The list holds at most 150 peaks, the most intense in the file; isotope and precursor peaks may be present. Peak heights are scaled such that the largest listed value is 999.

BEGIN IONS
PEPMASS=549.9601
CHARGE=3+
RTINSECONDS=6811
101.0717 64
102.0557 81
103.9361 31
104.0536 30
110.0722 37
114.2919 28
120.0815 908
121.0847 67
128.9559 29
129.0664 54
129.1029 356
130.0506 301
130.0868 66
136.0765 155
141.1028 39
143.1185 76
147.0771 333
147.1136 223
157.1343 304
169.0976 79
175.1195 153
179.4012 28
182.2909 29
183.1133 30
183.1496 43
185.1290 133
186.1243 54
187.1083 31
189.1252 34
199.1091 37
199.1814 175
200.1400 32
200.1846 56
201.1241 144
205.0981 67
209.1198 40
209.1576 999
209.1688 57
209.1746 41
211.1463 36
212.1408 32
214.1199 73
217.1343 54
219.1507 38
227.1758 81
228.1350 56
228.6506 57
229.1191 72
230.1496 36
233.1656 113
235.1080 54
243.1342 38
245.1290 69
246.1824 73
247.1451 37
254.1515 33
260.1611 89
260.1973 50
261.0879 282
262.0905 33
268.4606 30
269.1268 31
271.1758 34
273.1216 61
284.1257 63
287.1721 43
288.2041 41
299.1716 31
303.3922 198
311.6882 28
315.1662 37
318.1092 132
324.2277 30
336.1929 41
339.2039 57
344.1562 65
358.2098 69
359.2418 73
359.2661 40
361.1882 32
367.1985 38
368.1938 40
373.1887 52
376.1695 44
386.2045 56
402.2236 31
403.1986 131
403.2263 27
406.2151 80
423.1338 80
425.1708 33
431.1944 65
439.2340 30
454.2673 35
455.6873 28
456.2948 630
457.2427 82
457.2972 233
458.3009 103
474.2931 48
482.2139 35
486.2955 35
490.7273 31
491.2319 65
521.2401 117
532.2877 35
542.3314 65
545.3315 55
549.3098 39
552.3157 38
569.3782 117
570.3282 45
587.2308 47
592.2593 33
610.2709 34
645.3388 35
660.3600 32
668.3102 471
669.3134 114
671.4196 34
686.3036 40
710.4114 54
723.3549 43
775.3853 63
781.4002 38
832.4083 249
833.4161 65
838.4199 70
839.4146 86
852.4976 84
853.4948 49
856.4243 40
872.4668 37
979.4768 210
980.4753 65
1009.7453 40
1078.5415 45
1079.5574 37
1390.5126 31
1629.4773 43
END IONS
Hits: {"AIASGGIVFGDDADLVK": "very high"}
Elemental formula: C73H118N18O25
Intensity explained: 27%
Bond coverage: 12 of 16
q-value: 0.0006
Protein match: Heat shock protein 60A (Hsp60A, O02649)
Location: 313-329
Neutral mass: 1646.858 Da
Specificity: one end was not made by the enzyme
Order not shown by the fragments: A1-I2, A3-G6
Fragment matches:
120.0815: Imm-F
129.1029: y1-H2O
157.1343: a2
832.4083: y8
147.1136: y1
979.4768: y9
185.1290: b2
457.2427: b6
246.1824: y2
121.0847: Imm-F isotope
130.0868: y1-NH3
833.4161: y8 isotope
542.3314: a7
980.4753: y9 isotope
775.3853: y7
273.1216: int(ASGG)
228.1350: int(GGI)
545.3315: y5
474.2931: y4
570.3282: b7
1078.5415: y10
359.2661: y3
552.3157: b7-H2O
315.1662: int(SGGI)
660.3600: y6
439.2340: b6-H2O

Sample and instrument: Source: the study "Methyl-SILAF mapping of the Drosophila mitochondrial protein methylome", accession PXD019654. Organism: Drosophila melanogaster. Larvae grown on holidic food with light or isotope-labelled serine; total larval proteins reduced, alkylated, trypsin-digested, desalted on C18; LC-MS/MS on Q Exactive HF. The protease used was trypsin. The spectra were recorded with HCD fragmentation.